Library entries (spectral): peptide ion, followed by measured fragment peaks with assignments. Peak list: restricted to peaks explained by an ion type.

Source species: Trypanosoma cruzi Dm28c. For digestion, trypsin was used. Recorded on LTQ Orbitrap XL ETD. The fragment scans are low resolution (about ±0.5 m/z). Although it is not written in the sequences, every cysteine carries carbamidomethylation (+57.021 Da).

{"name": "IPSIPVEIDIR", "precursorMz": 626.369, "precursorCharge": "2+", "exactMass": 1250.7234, "ms2": [[211.1, 2, "b2"], [280.1, 13, "b3-H2O"], [288.1, 24, "y2"], [298.1, 9, "b3"], [383.3, 11, "a4"], [393.2, 7, "b4-H2O"], [411.3, 7, "b4"], [412.2, 2, "b4 13C"], [421.3, 8, "y7 2+"], [516.3, 4, "y4"], [569.9, 27, "y10 2+"], [744.5, 3, "y6"], [841.5, 100, "y7"], [842.4, 30, "y7 13C"], [946.6, 2, "b9-H2O"], [954.6, 3, "y8"], [964.5, 27, "b9"], [965.5, 9, "b9 13C"], [1041.6, 9, "y9"], [1042.6, 4, "y9 13C"], [1138.6, 2, "y10"], [1139.6, 2, "y10 13C"]]}
P(correct): 0.99

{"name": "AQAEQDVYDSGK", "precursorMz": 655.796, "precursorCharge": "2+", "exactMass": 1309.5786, "ms2": [[200.0, 10, "b2"], [271.0, 9, "b3"], [291.1, 8, "y3"], [400.2, 6, "b4"], [406.2, 18, "y4"], [510.2, 3, "b5-H2O"], [528.2, 5, "b5"], [569.2, 40, "y5"], [570.2, 14, "y5 13C"], [620.3, 19, "y11 2+"], [668.4, 15, "y6"], [669.3, 3, "y6 13C"], [725.3, 3, "b7-NH3"], [742.3, 9, "b7"], [743.3, 4, "b7 13C"], [783.3, 33, "y7"], [784.2, 8, "y7 13C"], [894.3, 11, "y8-NH3"], [895.4, 3, "y8-NH3 13C"], [905.4, 5, "b8"], [911.4, 30, "y8"], [912.3, 14, "y8 13C"], [1020.4, 7, "b9"], [1022.4, 3, "y9-H2O"], [1040.4, 33, "y9"], [1041.5, 14, "y9 13C"], [1111.4, 100, "y10"], [1112.4, 42, "y10 13C"]]}
P(correct): 0.99

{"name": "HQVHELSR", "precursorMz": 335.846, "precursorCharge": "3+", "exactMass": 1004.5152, "ms2": [[110.1, 66, "immonium H"], [175.1, 23, "y1"], [248.1, 11, "b2-H2O"], [249.1, 20, "b2-NH3 or b6 3+"], [251.6, 65, "b4 2+"], [262.1, 45, "y2"], [266.1, 27, "b2"], [307.1, 22, "b5-H2O 2+"], [347.1, 30, "b3-H2O"], [365.2, 36, "b3"], [366.2, 11, "b3 13C"], [370.7, 19, "y6 2+"], [375.2, 98, "y3"], [376.2, 17, "y3 13C"], [416.4, 14, "b7 2+"], [502.2, 36, "b4"], [503.2, 8, "b4 13C"], [504.3, 100, "y4"], [505.2, 27, "y4 13C"], [641.3, 6, "y5"]]}
P(correct): 0.99

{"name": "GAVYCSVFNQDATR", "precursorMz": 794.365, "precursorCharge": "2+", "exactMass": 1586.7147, "ms2": [[276.2, 5, "y2"], [347.2, 9, "y3"], [444.2, 5, "y4-H2O"], [462.2, 20, "y4"], [463.2, 6, "y4 13C"], [523.3, 5, "a5"], [551.3, 7, "b5"], [590.2, 23, "y5"], [591.3, 5, "y5 13C"], [599.4, 9, "y10 2+"], [610.3, 5, "a6"], [620.2, 5, "b6-H2O"], [638.2, 8, "b6"], [680.9, 46, "y11 2+"], [704.3, 53, "y6"], [705.3, 17, "y6 13C"], [719.2, 10, "b7-H2O"], [720.2, 5, "b7-H2O 13C"], [737.3, 12, "b7"], [851.4, 100, "y7"], [852.3, 29, "y7 13C"], [884.4, 11, "b8"], [950.5, 26, "y8"], [951.5, 10, "y8 13C"], [998.4, 7, "b9"], [1019.4, 5, "y9-H2O"], [1020.4, 7, "y9-NH3"], [1037.4, 57, "y9"], [1038.4, 21, "y9 13C"], [1126.5, 10, "b10"], [1180.5, 5, "y10-NH3"], [1197.5, 22, "y10"], [1198.4, 10, "y10 13C"], [1360.5, 5, "y11"]]}
P(correct): 0.99

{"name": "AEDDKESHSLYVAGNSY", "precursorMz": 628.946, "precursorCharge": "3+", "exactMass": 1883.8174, "ms2": [[182.1, 3, "y1"], [556.9, 10, "b10 2+"], [562.7, 17, "y15 3+ or b16-H2O 3+"], [568.8, 48, "b16 3+"], [638.6, 9, "b11 2+"], [688.0, 42, "b12 2+"], [714.5, 9, "b13-H2O 2+"], [723.5, 53, "b13 2+"], [752.0, 17, "b14 2+"], [809.1, 74, "b15 2+"], [852.6, 100, "b16 2+"]]}
P(correct): 0.99

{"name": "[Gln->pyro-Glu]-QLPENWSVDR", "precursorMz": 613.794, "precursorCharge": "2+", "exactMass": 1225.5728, "ms2": [[290.1, 3, "y2"], [389.3, 3, "y3"], [476.3, 16, "y4"], [502.1, 73, "y8 2+"], [662.4, 7, "y5"], [733.4, 100, "b6-H2O"], [751.3, 10, "b6"], [776.5, 4, "y6"]]}
P(correct): 0.99